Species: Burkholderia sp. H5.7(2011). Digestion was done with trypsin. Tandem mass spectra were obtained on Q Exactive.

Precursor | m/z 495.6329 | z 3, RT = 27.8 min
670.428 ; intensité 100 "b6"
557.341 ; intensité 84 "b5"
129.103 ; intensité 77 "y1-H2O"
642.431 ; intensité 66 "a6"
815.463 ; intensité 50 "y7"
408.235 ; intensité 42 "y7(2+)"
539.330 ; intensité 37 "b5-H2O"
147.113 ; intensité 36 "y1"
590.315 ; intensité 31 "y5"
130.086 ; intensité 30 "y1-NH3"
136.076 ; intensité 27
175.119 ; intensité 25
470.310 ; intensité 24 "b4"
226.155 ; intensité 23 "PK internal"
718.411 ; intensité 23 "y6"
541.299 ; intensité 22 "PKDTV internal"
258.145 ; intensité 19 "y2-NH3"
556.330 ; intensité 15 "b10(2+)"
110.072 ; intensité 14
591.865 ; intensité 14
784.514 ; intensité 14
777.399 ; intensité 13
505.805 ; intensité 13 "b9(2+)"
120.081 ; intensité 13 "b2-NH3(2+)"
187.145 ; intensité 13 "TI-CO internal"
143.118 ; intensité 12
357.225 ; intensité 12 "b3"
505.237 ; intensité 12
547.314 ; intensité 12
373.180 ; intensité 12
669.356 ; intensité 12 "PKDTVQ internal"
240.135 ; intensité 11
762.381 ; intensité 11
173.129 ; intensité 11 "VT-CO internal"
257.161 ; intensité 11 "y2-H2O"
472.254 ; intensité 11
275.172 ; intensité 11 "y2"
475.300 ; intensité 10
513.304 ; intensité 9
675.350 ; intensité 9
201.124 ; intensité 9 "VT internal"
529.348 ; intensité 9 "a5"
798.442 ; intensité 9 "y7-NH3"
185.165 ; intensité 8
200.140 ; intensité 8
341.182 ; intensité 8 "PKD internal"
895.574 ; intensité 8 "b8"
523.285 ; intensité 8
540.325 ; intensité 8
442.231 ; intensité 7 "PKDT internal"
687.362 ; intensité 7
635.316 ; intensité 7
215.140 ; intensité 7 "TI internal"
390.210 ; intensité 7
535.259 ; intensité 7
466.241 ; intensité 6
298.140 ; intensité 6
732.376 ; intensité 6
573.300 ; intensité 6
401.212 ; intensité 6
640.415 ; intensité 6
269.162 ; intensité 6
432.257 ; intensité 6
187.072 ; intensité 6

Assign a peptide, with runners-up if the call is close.
RVTISLPKDTVQK
Confidence: 99%
Other possibilities: -